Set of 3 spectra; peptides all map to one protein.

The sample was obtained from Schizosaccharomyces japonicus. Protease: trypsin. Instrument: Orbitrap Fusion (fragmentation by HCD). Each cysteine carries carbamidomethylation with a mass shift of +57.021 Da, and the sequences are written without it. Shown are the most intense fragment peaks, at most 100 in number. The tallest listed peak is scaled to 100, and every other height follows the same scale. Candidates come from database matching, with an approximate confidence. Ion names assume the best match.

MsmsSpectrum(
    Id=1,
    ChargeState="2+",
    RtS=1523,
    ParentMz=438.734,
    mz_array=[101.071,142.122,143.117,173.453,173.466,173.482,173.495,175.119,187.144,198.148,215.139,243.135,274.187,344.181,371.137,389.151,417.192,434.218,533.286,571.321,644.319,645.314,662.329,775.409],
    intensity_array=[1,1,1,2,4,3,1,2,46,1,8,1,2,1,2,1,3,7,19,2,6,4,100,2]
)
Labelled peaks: y5 = 662.33; a2 = 187.14; y4 = 533.29; b2 = 215.14; y3 = 434.22; y5-H2O = 644.32; y3-NH3 = 417.19; y6 = 775.41; y1 = 175.12; y2 = 274.19; int EVC-H2O = 371.14; b3 = 344.18; int EVC = 389.15; int IE = 243.14
What it could be:
1) TIEVCVR (prob. 99%)

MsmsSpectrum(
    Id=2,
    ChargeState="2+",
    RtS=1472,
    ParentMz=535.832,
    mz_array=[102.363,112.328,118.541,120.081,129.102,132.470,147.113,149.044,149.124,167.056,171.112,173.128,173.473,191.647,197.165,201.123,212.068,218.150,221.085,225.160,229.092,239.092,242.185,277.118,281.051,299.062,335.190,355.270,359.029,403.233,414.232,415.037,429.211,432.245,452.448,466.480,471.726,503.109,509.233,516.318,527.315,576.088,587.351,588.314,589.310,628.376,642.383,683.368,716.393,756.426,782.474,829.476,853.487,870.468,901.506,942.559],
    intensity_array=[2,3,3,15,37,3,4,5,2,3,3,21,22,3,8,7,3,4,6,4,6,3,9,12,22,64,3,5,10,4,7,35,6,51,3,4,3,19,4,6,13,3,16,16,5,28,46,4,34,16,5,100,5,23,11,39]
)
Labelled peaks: y8 = 829.48; y9 = 942.56; y1-H2O = 129.10; y7 = 716.39; y6 = 587.35; precursor-NH3^2+ = 527.32; b2 = 242.19; y2-NH3 = 201.12; y5 = 516.32; b3 = 355.27; b7 = 782.47; y1 = 147.11; y2 = 218.15; y4 = 403.23; b2-NH3 = 225.16
What it could be:
1) KIIEALNAAK (prob. 99%)

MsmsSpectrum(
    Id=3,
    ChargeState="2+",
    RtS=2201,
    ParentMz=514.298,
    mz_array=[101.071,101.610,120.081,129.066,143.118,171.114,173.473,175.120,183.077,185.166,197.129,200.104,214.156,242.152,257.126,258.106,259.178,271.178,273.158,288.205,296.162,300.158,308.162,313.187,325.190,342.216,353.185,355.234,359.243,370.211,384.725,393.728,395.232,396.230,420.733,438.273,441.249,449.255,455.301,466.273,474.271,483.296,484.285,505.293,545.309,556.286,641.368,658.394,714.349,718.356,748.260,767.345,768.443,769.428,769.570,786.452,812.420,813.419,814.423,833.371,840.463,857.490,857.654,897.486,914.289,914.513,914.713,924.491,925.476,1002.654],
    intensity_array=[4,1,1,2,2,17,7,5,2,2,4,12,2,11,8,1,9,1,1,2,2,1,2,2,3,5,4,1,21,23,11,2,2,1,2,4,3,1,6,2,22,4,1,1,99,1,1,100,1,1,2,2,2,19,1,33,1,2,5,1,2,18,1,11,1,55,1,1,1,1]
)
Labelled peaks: y6 = 658.39; y5 = 545.31; y9 = 914.51; y7 = 786.45; b4 = 370.21; y4 = 474.27; y3 = 359.24; y7-NH3 = 769.43; y8 = 857.49; b2 = 171.11; int AQ = 200.10; y9-NH3 = 897.49; b3 = 242.15; y7-H2O^2+ = 384.73; int GAQ = 257.13; a5 = 455.30; y3-NH3 = 342.22; y1 = 175.12; imm(Q) = 101.07; b4-NH3 = 353.19; b5 = 483.30; b5-NH3 = 466.27; y2 = 288.21; int GA = 129.07; y7-H2O = 768.44; y8-NH3 = 840.46; y8-NH3^2+ = 420.73; int AQI = 313.19; a3 = 214.16; a2 = 143.12; y7^2+ = 393.73; precursor-H2O^2+ = 505.29; y2-NH3 = 271.18; y5^2+ = 273.16; int IAD = 300.16; y6-NH3 = 641.37
What it could be:
1) LGAQIADALR (prob. 99%)

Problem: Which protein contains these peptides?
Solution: Triosephosphate isomerase (tpi1, B6K664).

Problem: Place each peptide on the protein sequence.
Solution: KIIEALNAAK (22-31), TIEVCVR (139-145), LGAQIADALR (196-205).

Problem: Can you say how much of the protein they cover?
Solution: In residues: 27 of 249, or 11%.